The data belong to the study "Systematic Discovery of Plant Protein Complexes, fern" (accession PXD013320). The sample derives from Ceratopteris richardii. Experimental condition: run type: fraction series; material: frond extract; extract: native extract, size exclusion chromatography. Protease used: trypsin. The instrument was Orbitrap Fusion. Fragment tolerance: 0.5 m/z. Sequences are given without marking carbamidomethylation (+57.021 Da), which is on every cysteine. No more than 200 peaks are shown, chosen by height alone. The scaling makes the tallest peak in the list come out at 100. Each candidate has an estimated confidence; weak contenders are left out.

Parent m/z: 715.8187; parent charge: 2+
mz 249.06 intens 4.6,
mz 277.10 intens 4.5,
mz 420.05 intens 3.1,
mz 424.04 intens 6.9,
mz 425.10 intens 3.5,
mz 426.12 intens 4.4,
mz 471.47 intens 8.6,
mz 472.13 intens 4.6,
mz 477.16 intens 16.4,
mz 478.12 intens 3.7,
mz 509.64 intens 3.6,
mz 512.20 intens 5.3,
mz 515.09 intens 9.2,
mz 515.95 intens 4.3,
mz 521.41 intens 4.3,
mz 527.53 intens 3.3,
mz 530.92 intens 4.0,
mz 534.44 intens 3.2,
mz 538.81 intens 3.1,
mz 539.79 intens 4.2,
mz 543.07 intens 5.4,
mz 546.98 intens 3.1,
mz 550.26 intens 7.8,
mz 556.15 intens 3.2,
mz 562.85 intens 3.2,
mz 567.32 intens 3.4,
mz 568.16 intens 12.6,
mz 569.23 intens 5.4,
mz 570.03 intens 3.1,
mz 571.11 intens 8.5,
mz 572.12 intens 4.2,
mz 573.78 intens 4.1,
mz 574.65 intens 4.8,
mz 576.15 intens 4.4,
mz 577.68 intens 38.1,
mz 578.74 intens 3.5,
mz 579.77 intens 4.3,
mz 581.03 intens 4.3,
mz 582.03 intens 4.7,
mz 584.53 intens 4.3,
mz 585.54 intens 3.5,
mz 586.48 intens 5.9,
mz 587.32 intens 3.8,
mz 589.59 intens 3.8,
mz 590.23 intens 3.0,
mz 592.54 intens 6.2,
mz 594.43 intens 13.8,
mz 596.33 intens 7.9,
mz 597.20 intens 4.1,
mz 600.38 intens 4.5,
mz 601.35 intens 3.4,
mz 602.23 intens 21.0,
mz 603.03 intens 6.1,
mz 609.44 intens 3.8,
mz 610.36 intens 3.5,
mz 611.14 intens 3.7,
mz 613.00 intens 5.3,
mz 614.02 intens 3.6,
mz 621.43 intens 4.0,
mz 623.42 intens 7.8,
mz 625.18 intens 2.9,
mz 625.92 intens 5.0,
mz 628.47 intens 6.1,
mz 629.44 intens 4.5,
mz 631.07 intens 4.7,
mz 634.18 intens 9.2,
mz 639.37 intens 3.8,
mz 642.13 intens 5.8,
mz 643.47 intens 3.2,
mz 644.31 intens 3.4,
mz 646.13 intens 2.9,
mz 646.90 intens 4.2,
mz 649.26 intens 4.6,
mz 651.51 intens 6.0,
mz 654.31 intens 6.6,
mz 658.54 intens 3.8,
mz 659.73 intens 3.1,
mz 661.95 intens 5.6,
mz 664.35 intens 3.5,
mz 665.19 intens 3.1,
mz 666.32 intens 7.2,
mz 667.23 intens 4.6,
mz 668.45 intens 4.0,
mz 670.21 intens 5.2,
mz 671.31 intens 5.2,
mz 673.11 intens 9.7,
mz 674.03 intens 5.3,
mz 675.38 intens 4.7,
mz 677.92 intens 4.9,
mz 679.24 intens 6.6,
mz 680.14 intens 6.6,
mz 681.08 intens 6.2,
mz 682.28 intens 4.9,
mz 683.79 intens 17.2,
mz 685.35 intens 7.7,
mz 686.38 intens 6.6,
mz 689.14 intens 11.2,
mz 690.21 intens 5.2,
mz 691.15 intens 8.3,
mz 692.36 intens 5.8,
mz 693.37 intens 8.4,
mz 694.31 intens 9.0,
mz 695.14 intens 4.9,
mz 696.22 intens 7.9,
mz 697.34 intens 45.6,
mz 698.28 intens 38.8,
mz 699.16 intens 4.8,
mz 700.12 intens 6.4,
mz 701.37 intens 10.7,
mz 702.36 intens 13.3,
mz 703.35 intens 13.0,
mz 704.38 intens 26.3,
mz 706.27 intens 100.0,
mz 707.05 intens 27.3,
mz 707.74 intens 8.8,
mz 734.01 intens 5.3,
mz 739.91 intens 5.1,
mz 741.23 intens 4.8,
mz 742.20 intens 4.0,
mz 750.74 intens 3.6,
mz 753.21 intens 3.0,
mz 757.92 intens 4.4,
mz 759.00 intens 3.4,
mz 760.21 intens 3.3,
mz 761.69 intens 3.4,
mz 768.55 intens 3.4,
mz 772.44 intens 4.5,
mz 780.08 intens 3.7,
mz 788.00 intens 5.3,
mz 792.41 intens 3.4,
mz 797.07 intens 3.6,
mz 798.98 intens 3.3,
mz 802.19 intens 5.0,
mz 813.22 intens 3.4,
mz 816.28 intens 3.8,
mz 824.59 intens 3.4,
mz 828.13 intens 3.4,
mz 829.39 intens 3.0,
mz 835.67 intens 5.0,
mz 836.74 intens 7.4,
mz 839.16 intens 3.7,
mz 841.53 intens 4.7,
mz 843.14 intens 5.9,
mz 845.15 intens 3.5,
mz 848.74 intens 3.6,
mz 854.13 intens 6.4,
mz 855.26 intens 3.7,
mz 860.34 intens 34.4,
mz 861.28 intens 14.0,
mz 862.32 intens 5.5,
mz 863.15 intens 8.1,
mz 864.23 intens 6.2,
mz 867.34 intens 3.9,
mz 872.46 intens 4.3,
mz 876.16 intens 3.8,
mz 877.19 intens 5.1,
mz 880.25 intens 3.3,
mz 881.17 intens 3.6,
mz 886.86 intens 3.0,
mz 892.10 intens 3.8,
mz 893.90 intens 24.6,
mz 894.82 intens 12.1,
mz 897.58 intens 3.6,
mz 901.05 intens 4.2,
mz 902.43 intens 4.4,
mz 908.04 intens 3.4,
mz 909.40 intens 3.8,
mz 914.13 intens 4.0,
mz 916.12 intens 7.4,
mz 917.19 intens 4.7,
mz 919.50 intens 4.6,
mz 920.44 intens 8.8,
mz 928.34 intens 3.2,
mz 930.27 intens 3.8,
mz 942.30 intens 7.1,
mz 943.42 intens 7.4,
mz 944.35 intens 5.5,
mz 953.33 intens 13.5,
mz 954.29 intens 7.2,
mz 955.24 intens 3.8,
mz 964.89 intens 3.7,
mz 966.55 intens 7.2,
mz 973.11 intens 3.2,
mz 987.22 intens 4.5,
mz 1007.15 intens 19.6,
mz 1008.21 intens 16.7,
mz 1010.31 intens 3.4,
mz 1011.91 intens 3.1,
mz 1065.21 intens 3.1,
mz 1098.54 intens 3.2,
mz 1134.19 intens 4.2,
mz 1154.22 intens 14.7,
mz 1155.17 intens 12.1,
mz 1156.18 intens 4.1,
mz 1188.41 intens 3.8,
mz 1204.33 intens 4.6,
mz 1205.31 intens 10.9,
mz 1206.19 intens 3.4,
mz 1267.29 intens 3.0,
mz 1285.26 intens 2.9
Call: YLM[Oxidation]FYEGSNYK, 0.99
Modifications: oxidation on M3
Elemental formula: C67H91N13O20S
Theoretical neutral mass: 1429.6224 Da
Precursor mass error: +0.3 ppm
Bond coverage: 6 of 10
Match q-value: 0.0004
Source protein: Glycosyl hydrolase family 32 N-terminal domain-containing protein (KP509_33G041100, A0A8T2QNV7)
Position in protein: 275-285
Order taken from the database: M3-F4, S8-K11
Ions assigned: y5 (568.16), y5+i (569.23), b4 (571.11), b4+i (572.12), y9^2 (577.68), y10^2 (634.18), y6 (697.34), y7 (860.34), y7+i (861.28), b6 (863.15), b7 (920.44), y8 or b8 (1007.15), y9 (1154.22), y9+i (1155.17)